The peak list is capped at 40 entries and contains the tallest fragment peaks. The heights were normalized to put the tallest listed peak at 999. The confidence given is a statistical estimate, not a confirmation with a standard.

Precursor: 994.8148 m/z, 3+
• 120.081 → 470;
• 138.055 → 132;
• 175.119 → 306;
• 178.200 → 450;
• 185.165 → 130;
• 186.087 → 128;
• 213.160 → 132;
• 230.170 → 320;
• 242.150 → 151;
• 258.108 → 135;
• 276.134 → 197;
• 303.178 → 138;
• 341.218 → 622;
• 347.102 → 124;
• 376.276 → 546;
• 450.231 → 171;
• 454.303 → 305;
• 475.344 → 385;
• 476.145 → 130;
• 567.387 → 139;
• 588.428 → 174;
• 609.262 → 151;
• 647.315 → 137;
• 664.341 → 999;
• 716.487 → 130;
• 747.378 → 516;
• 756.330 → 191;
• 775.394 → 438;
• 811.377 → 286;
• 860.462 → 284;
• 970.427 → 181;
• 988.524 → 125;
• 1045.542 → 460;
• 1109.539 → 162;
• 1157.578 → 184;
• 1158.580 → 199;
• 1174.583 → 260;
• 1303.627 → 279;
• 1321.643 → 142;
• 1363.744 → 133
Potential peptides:
#1 IVQLLGQC(+57.02)DAEIFQEEGQIM(+15.99)PTYQR (0.90)
Calculated mass: 2981.4263 Da
Mass error: -1.2 ppm
Matched intensity: 57%
Cleavages seen: 9 of 24
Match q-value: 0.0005
Source protein: Glucokinase regulatory protein (Gckr, Q91X44)
Position in protein: 49-73
Organism: Mus musculus
Order not fixed by the main ion series: I1-V2, G6-E16, G17-I19, P21-Y23
Peaks accounted for:
y(1)	175.119
y(2)	303.178
y(5)	664.341
y(6)	811.377
y(9)	1109.539
b(2)	213.160
b(3)	341.218
b(4)	454.303
b(5)	567.387
y(5)-NH3	647.315
y(6)-CH4SO	747.378
y(7)-CH4SO	860.462
y(8)-CH4SO	988.524
y(9)-CH4SO	1045.542
y(10)-CH4SO	1174.583
y(11)-CH4SO	1303.627
a(2)	185.165
C(+57.02)DA internal	347.102
C(+57.02)DAE internal	476.145
imm F	120.081

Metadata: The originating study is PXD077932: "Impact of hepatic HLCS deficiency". Sample origin: Mus musculus. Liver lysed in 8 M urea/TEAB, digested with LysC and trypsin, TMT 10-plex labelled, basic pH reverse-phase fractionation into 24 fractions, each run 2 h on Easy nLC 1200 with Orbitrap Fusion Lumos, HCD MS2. Digested with trypsin. Acquisition: HCD on Orbitrap Fusion Lumos.